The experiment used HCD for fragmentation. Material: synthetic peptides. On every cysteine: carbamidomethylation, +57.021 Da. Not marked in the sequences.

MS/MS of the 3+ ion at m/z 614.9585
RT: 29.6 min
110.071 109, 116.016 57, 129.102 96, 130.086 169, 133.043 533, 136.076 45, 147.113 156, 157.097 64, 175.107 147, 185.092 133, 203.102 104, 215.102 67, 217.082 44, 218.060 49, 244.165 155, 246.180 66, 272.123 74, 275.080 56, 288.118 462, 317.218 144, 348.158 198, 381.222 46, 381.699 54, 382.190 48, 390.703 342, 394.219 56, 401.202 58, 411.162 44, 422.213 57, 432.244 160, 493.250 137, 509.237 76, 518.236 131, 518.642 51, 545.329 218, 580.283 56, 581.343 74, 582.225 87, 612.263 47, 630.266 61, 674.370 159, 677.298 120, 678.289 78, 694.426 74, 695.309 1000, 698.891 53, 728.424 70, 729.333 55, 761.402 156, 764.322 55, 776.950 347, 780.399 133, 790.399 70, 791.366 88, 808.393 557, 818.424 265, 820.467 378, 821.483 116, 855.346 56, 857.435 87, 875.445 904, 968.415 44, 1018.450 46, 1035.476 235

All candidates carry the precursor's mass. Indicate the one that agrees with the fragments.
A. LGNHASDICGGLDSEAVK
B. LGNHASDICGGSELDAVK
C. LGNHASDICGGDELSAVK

LGNHASDICGGSELDAVK (B). Per candidate, the matched b and y ions number 15 for A, 18 for B and 15 for C.

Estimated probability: 0.99
Fragment annotation:
y1 +K: 147.113
y2 +V: 246.180
y3 +A: 317.218
y4 +D: 432.244
y5 +L: 545.329
y6 +E: 674.370
y7 +S: 761.402
y8 +G: 818.424
y9 +G: 875.445
y10 +C: 1035.476
y10++: 518.236
b4: 422.213
b5 +A: 493.250
b6 +S: 580.283
b7 +D: 695.309
b7++: 348.158
b8 +I: 808.393
b9 +C: 968.415
y1-H2O: 129.102
y1-NH3: 130.086
y8-NH3++: 401.202
y9-H2O: 857.435
y10-NH3: 1018.450
y10-H2O++: 509.237
b7-H2O: 677.298
b7-NH3: 678.289
b8-NH3: 791.366
a4: 394.219
a8: 780.399
SE internal: 217.082
CG internal: 218.060
CGG internal: 275.080
HASD internal: 411.162
imm. H: 110.071
imm. C(cam): 133.043